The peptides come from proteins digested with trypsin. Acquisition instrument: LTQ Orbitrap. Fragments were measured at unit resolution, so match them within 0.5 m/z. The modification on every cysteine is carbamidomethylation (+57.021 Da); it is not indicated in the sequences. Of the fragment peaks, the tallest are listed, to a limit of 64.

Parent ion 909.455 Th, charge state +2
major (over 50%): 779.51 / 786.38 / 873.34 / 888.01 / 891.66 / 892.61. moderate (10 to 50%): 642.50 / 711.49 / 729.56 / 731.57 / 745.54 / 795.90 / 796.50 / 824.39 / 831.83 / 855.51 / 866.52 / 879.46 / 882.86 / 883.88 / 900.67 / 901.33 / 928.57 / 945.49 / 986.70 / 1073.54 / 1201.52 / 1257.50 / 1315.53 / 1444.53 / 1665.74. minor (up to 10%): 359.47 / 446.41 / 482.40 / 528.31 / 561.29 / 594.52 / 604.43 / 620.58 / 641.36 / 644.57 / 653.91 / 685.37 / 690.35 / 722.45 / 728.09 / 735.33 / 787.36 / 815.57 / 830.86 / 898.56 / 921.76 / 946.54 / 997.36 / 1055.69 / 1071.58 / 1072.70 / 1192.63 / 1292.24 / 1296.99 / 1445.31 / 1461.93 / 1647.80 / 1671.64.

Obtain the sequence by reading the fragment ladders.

Precursor m/z 909.455 at 2+ works out to 1816.895 Da neutral mass.

y series, read from the C-terminus, starting from water plus a proton (19.018):
y(n) 482.40: +463.38 = a gap of unknown composition
y(n) 642.50: +160.10 = C(+57.02)
y(n) 729.56: +87.06 = S
y(n) 786.38: +56.82 = G
y(n) 873.34: +86.96 = S
y(n) 986.70: +113.36 = L/I
y(n) 1073.54: +86.84 = S
y(n) 1201.52: +127.98 = K/Q
y(n) 1315.53: +114.01 = N
y(n) 1444.53: +129.00 = E
Spacing between the final y ion and MH+: 373.37 = a gap of unknown composition

Reading from the N-terminal end, the b series starts at a proton (1.007):
b(n) 745.54: +744.53 = a gap of unknown composition
b(n) 945.49: +199.95 = a mass that would fit A + E, or L/I + S, or T + V
b(n) 1665.74: +720.25 = a gap of unknown composition
Mass difference, last b ion to MH+ minus H2O: 134.15 = a gap of unknown composition

Between the cleavages of b 1665.74 and y 482.40, by the precursor mass: 329.23 = a gap of unknown composition

These steps get as far as <gap 373.37>EN(K/Q)SLSGSC<gap 329.23><gap 134.15>, leaving the gaps open. Leu and Ile weigh the same, so both are written L.

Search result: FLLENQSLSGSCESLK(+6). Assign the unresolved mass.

The gap of 373.37 is FLL, calculated 373.237.
The gap of 329.23 is ESL, calculated 329.159.
The gap of 134.15 is K(+6), calculated 134.115.
The whole peptide comes to 1816.897 Da, against 1816.895 measured.

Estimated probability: 0.99
Annotated peaks:
482.40 y4
528.31 y10-18(2+)
642.50 y5
711.49 y6-18
729.56 y6
745.54 b6
779.51 y14(2+)
786.38 y7
787.36 y7 isotope
815.57 b7-17
855.51 y8-18
873.34 y8
900.67 p-18(2+)
901.33 p-17(2+)
928.57 b8-17
945.49 b8
946.54 b8 isotope
986.70 y9
1071.58 b10-18
1072.70 b10-17
1073.54 y10
1201.52 y11
1315.53 y12
1444.53 y13
1647.80 b15-18
1665.74 b15